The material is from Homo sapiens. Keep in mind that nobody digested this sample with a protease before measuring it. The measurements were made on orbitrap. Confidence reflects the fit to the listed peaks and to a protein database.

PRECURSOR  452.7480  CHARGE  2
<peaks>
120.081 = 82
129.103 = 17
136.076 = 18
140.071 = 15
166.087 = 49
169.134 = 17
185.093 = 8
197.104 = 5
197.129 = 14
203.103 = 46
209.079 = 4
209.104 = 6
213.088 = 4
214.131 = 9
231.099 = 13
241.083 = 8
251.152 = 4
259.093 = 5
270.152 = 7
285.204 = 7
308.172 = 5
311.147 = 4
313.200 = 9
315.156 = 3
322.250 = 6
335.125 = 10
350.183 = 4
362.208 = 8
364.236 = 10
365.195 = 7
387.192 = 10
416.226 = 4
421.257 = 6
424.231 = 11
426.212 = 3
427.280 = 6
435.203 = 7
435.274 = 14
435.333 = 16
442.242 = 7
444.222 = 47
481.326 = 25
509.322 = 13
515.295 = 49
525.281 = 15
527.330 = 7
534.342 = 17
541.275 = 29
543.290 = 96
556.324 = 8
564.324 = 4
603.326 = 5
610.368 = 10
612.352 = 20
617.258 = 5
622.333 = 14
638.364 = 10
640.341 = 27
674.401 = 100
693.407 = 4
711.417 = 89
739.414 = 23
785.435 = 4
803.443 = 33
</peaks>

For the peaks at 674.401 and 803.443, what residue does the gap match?
The residue matching the gap of 129.042 is glutamate (E), residue mass 129.043.

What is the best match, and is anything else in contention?
TEGRVPVF 0.99

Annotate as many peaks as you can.
166.087	y(1)
362.208	y(3)
674.401	y(6)
803.443	y(7)
231.099	b(2)
444.222	b(4)
543.290	b(5)
640.341	b(6)
739.414	b(7)
785.435	y(7)-H2O
213.088	b(2)-H2O
426.212	b(4)-H2O
525.281	b(5)-H2O
622.333	b(6)-H2O
203.103	a(2)
416.226	a(4)
515.295	a(5)
612.352	a(6)
711.417	a(7)
169.134	internal-VP-CO
197.129	internal-VP
214.131	internal-GR
313.200	internal-GRV
442.242	internal-EGRV
120.081	imm(F)

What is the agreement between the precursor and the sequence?
Against the calculated m/z of 452.7480, the error is 0.0 ppm.

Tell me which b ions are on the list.
b2, b4, b5, b6 and b7.

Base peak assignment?
Peak m/z 674.401 -> y(6): the last 6 residues (GRVPVF), charge 1+.

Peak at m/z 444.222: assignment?
That peak, m/z 444.222, is b(4): the first 4 residues (TEGR), charge 1+.